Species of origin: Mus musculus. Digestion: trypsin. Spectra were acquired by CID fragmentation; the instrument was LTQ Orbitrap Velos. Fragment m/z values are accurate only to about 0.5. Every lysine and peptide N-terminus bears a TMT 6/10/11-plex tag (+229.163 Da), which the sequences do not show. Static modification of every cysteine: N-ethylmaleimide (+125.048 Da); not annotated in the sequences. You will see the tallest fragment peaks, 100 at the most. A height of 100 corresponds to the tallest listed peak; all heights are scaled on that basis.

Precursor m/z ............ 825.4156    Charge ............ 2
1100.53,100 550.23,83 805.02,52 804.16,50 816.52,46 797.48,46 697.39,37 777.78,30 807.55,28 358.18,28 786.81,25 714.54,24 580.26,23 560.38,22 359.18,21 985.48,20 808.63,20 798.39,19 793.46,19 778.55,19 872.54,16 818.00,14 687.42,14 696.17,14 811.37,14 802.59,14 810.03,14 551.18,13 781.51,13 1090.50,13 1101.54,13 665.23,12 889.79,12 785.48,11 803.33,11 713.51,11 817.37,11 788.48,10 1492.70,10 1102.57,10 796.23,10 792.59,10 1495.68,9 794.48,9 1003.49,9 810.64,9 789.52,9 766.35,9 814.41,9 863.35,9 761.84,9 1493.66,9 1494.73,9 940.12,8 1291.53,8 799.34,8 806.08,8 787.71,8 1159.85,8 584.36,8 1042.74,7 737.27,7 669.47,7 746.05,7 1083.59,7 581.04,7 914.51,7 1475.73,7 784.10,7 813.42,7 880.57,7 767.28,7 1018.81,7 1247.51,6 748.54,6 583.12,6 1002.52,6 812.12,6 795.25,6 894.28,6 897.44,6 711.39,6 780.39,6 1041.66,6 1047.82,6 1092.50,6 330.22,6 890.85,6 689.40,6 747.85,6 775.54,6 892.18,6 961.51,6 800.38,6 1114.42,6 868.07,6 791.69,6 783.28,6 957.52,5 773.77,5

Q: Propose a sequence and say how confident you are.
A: ETLNQGLDFCR
Probability: 0.99

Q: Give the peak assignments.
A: 1100.53 b8 | 550.23 y3 | 816.52 precursor-H2O(2+) | 797.48 b5-H2O | 359.18 b1 | 985.48 b7 | 872.54 b6 | 687.42 b4 | 551.18 y3+i | 1101.54 b8+i | 665.23 y4 | 1291.53 y10 | 669.47 b4-H2O | 1083.59 b8-NH3 | 1475.73 b10 | 1247.51 b9 | 957.52 a7

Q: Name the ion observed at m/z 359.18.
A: m/z 359.18 is assigned as b1, that is, the first residue (E), charge 1+.

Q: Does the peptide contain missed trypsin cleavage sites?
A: Missed sites: 0.